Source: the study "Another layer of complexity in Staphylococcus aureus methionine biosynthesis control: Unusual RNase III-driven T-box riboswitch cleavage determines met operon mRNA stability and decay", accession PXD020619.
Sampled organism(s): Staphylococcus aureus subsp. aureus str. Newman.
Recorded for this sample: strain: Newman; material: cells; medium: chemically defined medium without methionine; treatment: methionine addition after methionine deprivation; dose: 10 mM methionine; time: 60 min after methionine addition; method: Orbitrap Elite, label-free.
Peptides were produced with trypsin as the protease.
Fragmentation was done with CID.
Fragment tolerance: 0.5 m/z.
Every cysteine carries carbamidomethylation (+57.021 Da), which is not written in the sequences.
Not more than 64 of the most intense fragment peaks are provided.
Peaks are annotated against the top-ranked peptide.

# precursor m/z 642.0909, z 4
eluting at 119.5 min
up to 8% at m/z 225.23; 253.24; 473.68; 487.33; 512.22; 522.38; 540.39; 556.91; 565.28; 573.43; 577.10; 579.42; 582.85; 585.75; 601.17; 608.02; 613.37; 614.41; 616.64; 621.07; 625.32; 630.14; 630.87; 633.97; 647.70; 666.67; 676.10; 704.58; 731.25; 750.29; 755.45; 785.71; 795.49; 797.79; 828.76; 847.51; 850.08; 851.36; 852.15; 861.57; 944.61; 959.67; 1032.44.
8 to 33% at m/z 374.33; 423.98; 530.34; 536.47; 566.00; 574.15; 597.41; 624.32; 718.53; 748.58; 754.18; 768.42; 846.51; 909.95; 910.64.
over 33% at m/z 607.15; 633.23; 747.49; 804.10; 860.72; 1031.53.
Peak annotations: 747.49 [y6]; 860.72 [b16++]; 804.10 [b15++]; 607.15 [b17+++]; 574.15 [b16+++]; 374.33 [y3]; 536.47 [b15+++]; 748.58 [y6 isotope]; 909.95 [b17++]; 846.51 [y7]; 566.00 [b10++]; 530.34 [b9++]; 423.98 [y7++]; 718.53 [y13++]; 754.18 [y14++]; 768.42 [b14++]; 847.51 [y7 isotope]; 487.33 [y4]; 676.10 [b12++]; 959.67 [y8]
Likeliest peptide: EVHHVACLLAYGANAIVPYLAQR
Probability: 0.99
Mods: only the fixed ones | Theoretical neutral mass: 2564.3322 Da | Error: +0.9 ppm | Matched intensity: 62% | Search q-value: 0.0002 | Species: Staphylococcus aureus | Observed mass: 2564.334 Da | Order not fixed by the main ion series: E1-L9, Y11-G12, A13-N14, P18-Y19, A21-R23